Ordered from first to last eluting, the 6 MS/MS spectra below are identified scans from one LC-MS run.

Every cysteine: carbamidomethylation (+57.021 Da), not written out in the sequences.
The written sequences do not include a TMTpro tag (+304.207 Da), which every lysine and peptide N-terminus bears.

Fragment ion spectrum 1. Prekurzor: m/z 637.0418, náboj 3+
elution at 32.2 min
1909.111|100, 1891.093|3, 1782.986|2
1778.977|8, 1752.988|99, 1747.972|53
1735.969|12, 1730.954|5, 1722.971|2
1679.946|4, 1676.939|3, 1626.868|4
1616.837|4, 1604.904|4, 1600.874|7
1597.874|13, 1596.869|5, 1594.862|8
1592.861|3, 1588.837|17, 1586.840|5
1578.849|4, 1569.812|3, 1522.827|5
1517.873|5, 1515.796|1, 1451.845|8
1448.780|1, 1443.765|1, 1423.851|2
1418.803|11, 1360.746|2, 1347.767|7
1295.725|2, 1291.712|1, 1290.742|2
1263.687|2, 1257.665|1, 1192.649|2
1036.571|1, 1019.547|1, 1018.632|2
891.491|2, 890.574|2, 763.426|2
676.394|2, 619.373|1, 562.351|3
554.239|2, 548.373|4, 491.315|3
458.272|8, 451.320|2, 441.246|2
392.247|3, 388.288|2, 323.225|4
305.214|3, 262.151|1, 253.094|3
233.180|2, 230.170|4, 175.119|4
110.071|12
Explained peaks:
175.119 y1
262.151 y2
305.214 whole tag
392.247 b1
441.246 y4-NH3
458.272 y4
491.315 b2
562.351 b3
619.373 b4
676.394 b5
763.426 b6
890.574 y5
891.491 b7
1018.632 y6
1019.547 b8
1290.742 y9
1347.767 y10
1418.803 y11
1423.851 a9
1451.845 b9
1517.873 y12
1909.111 p
Hits:
  SVAGGSQQKPVSR	probable, 90%

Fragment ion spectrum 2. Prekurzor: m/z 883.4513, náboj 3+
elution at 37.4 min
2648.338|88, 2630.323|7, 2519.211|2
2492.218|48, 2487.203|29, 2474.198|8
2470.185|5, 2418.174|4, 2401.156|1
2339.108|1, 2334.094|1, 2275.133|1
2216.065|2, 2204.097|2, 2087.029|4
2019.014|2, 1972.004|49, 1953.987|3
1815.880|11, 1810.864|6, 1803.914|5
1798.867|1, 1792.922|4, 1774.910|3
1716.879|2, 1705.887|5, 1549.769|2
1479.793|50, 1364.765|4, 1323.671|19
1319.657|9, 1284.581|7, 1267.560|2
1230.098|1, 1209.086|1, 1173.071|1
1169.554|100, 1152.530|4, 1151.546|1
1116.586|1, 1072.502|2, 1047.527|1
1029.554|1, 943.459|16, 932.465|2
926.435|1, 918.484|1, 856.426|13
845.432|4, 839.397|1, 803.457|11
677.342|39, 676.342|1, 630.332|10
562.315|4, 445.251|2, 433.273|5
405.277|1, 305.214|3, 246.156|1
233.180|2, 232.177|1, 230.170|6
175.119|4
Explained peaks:
175.119 y1
246.156 y2
305.214 whole tag
405.277 a1
433.273 b1
445.251 y4
562.315 b2
630.332 y6
677.342 b3
803.457 internal-PASKD
839.397 y8-NH3
845.432 b5
856.426 y8
926.435 y9-NH3
932.465 b6
943.459 y9
1072.502 y10
1151.546 y11-H2O
1152.530 y11-NH3
1169.554 y11
1267.560 y12-NH3
1284.581 y12
1364.765 b7
1479.793 b8
1705.887 b10
1716.879 y13
1774.910 b11-H2O
1792.922 b11
1803.914 y14
1953.987 y16-H2O
1972.004 y16
2019.014 b13
2087.029 y17
2204.097 b15
2216.065 y18
2275.133 b16
2648.338 p
Hits:
  QEDPASKDPESPEGQAQAR	confident, 99%

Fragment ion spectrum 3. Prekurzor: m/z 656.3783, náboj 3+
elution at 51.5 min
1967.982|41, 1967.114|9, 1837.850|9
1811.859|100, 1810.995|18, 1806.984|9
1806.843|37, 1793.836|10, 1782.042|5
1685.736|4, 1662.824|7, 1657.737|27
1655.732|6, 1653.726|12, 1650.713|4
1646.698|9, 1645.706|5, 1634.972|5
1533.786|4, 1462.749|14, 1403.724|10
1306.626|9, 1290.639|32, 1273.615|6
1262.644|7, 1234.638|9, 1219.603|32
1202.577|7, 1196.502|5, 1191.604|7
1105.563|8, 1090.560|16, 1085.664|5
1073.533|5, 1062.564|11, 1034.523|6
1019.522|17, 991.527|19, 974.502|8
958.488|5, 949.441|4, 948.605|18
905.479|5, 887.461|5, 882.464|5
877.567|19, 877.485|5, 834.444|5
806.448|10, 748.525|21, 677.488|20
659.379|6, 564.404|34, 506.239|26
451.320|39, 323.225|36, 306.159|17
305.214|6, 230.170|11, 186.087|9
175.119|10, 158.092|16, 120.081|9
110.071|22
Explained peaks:
110.071 imm H
120.081 imm F
305.214 whole tag
451.320 y1
564.404 y2
677.488 y3
748.525 y4
877.567 y5
882.464 b6
948.605 y6
991.527 a7
1019.522 b7
1062.564 a8
1073.533 b8-NH3
1085.664 y7
1090.560 b8
1191.604 a9
1202.577 b9-NH3
1219.603 b9
1262.644 a10
1273.615 b10-NH3
1290.639 b10
1403.724 b11
1967.114 p
Hits:
  NAFGSTHAEALLK	confident, 99%

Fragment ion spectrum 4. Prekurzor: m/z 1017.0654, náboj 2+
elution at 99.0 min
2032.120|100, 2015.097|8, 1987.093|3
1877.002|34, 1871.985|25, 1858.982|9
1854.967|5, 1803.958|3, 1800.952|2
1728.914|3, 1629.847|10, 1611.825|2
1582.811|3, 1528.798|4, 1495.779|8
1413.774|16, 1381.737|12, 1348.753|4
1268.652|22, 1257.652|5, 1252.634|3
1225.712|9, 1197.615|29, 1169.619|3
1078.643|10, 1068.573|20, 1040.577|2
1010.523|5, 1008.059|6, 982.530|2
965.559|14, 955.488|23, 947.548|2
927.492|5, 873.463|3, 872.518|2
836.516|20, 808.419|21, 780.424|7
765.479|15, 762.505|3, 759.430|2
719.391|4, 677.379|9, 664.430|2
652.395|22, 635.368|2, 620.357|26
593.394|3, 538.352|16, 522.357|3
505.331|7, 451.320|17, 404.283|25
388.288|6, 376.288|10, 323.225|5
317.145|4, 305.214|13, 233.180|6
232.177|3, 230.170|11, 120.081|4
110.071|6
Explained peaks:
120.081 imm F
305.214 whole tag
376.288 a1
404.283 b1
451.320 y1
505.331 b2
538.352 y2
620.357 b3
635.368 y3-NH3
652.395 y3
677.379 b4
765.479 y4
780.424 a5
808.419 b5
836.516 y5
927.492 a6
947.548 y6-H2O
955.488 b6
965.559 y6
1008.059 p-H2O++
1040.577 a7
1068.573 b7
1078.643 y7
1169.619 a8
1197.615 b8
1225.712 y8
1268.652 b9
1381.737 b10
1413.774 y10
1495.779 b11
1528.798 y11
1582.811 b12
1611.825 y12-H2O
1629.847 y12
Hits:
  VTDGMFLEALNSK	confident, 99%

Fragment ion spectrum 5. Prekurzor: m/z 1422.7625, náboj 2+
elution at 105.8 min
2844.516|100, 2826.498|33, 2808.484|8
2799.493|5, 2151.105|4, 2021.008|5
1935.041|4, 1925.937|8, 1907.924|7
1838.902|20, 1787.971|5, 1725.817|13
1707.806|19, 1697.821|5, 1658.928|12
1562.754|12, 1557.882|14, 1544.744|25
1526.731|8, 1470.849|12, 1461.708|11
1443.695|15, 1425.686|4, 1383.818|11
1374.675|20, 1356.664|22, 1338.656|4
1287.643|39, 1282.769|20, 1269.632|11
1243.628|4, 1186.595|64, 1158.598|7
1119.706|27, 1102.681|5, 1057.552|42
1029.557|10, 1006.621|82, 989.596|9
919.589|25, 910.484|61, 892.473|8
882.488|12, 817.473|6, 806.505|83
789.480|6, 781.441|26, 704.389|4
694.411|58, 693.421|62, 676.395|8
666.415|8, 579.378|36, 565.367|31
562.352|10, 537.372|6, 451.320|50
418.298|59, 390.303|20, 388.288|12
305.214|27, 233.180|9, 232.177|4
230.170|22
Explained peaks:
305.214 whole tag
390.303 a1
418.298 b1
451.320 y1
537.372 a2
562.352 y2-NH3
565.367 b2
579.378 y2
666.415 a3
676.395 b3-H2O
693.421 y3
694.411 b3
781.441 b4
789.480 y4-NH3
806.505 y4
882.488 a5
892.473 b5-H2O
910.484 b5
919.589 y5
989.596 y6-NH3
1006.621 y6
1029.557 a6
1057.552 b6
1102.681 y7-NH3
1119.706 y7
1158.598 a7
1186.595 b7
1269.632 b8-H2O
1282.769 y8
1287.643 b8
1356.664 b9-H2O
1374.675 b9
1383.818 y9
1443.695 b10-H2O
1461.708 b10
1470.849 y10
1544.744 b11-H2O
1557.882 y11
1562.754 b11
1658.928 y12
1697.821 a12
1707.806 b12-H2O
1725.817 b12
1787.971 y13
1838.902 b13
1907.924 b14-H2O
1925.937 b14
1935.041 y14
2021.008 b15-H2O
2151.105 y16
2844.516 p
Hits:
  LFESEFETSSTYISILNQK	confident, 99%

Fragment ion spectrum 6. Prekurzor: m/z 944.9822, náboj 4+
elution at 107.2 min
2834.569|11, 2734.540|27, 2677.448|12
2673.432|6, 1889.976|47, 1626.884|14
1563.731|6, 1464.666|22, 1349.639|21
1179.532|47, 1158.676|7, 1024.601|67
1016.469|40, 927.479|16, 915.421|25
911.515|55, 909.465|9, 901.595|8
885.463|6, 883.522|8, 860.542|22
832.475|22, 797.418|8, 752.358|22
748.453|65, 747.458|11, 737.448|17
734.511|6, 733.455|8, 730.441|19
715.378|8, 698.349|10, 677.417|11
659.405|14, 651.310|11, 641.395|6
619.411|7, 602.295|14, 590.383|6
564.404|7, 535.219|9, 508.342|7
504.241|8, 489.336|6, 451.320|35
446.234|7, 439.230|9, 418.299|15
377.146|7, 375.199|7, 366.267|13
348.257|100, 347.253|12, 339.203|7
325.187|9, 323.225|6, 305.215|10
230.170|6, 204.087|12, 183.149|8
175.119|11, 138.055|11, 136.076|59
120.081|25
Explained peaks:
120.081 imm F
136.076 imm Y
175.119 y1
305.215 whole tag
325.187 internal-PLN
375.199 y3
377.146 internal-FND
418.299 b1
439.230 internal-PLNN
489.336 b2
504.241 y4
590.383 b3
602.295 internal-PLNNY
651.310 y5
659.405 b4-H2O
677.417 b4
715.378 internal-PLNNYL
730.441 b5-H2O
748.453 b5
752.358 y6
883.522 a6
911.515 b6
915.421 y7
1016.469 y8
1024.601 b7
1179.532 y9
1349.639 y11
1464.666 y12
1563.731 y13
Hits:
  IATSAYIPLNNYLVFNDVDGLYTYTFEAER	confident, 99%

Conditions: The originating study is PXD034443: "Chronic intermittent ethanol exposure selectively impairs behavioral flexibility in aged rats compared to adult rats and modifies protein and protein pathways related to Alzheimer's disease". The sample was prepared from Rattus norvegicus. Experimental condition: material: hippocampus; time: young adult (8 weeks old at start); tmt mix: ethanol gavage and water gavage rats; fraction: 8. Proteolysis was carried out with trypsin. Instrument used: Q Exactive HF.